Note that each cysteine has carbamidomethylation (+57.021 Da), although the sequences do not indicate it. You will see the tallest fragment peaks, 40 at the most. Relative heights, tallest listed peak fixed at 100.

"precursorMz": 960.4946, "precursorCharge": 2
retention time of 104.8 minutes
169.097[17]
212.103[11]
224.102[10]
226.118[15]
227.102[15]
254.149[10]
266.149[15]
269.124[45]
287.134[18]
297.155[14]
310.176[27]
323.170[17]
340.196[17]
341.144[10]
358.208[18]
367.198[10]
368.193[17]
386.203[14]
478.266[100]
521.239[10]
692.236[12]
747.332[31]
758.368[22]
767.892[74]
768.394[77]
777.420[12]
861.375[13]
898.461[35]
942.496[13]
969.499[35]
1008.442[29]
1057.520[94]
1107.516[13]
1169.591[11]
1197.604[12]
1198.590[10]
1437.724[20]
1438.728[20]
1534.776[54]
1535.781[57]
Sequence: AGVSAPPATYLDLADPAYK
Est. probability: 0.90
Mods: none
Formula: C88H134N20O28
Calculated mass: 1918.9676 Da
Precursor mass error: +3.6 ppm
Share of listed intensity explained: 50%
Backbone bonds with an ion: 5 of 18
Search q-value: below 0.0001
Protein: Ferric iron ABC transporter, periplasmic ferric iron-binding protein (SPO3287, Q5LNC5)
Protein positions: 144-162
Species: Ruegeria pomeroyi
Ion assignments:
478.266 → y4
768.394 → y14^2 iso1
767.892 → y14^2
1535.781 → y14 iso1
1534.776 → y14
310.176 → y2
1438.728 → y13 iso1
1437.724 → y13
358.208 → a5
368.193 → b5-H2O
266.149 → APP internal
297.155 → b4-H2O
386.203 → b5
777.420 → y7
367.198 → PPAT internal

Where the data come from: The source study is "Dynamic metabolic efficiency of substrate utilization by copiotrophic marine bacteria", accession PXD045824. The study's record names Alteromonas macleodii and Ruegeria pomeroyi DSS-3. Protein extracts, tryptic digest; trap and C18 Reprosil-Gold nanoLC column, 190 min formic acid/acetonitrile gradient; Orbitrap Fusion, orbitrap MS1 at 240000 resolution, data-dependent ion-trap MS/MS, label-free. Sample details: strain: DSS-3; material: cells; medium: acetate. Proteins were subjected to digestion with trypsin. The spectra were recorded on Orbitrap Fusion.